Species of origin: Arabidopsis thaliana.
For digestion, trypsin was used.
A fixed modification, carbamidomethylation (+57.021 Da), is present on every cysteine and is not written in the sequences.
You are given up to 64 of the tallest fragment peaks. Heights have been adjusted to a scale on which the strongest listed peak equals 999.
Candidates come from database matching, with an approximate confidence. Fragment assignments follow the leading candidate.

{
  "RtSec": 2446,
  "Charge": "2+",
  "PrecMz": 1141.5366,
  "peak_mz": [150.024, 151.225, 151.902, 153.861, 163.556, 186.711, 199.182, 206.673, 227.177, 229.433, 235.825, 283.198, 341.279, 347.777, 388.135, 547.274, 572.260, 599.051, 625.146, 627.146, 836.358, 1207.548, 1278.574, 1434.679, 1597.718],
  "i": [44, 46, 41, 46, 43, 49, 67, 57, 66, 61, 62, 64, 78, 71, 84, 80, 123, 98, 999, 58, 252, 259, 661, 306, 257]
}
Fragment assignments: y13 at 1278.574, y15 at 1434.679, y12 at 1207.548, y16 at 1597.718, y8 at 836.358, internal EEE at 388.135, y5 at 547.274, a2 at 199.182, b2 at 227.177
First choice: LIEEEAYGVASNAVSSDDDGIK [90%]
Precursor mass error: -0.5 ppm
Share of listed intensity explained: 51%
Bond coverage: 7 of 21
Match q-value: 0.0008
Observed mass: 2281.059 Da